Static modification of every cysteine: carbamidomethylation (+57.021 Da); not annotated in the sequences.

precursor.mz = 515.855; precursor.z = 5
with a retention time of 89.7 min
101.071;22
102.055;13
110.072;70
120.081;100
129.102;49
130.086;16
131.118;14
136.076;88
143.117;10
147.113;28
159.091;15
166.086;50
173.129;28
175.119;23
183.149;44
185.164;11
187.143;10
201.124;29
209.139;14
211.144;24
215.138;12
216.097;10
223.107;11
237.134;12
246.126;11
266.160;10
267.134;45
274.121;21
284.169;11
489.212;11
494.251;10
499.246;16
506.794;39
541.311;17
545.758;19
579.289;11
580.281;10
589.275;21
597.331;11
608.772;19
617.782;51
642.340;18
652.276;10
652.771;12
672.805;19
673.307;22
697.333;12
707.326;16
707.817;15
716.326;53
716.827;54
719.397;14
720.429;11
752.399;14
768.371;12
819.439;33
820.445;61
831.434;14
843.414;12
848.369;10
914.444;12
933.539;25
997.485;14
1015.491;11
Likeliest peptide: YSAVHWVATLNVGSGGAHASYYHK 90%
Elemental formula: C118H167N33O33 | Explained intensity: 34% | Protein match: Mitochondrial import receptor subunit TOM40B (Tomm40l, Q9CZR3) | Observed mass: 2574.239 Da | Order not shown by the fragments: Y1-V7, L10-V12, G15-H18, S20-Y22
Assigned peaks:
| m/z | ion |
|---|---|
| 147.113 | y1 |
| 284.169 | y2 |
| 697.333 | y5 |
| 768.371 | y6 |
| 545.758 | y10++ |
| 589.275 | y11++ |
| 617.782 | y12++ |
| 843.414 | b7 |
| 914.444 | b8 |
| 1015.491 | b9 |
| 129.102 | y1-H2O |
| 130.086 | y1-NH3 |
| 266.160 | y2-H2O |
| 608.772 | y12-H2O++ |
| 997.485 | b9-H2O |
| 499.246 | b9-H2O++ |
| 223.107 | a2 |
| 494.251 | int. AVHW |
| 110.072 | H immonium |
| 136.076 | Y immonium |
| 159.091 | W immonium |

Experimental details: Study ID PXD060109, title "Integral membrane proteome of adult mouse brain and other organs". Material from Mus musculus was analysed. Experimental condition: genotype: wild type; material: spleen; extract: integral membrane fraction (carbonate-extracted); time: adult. The sample was digested using trypsin.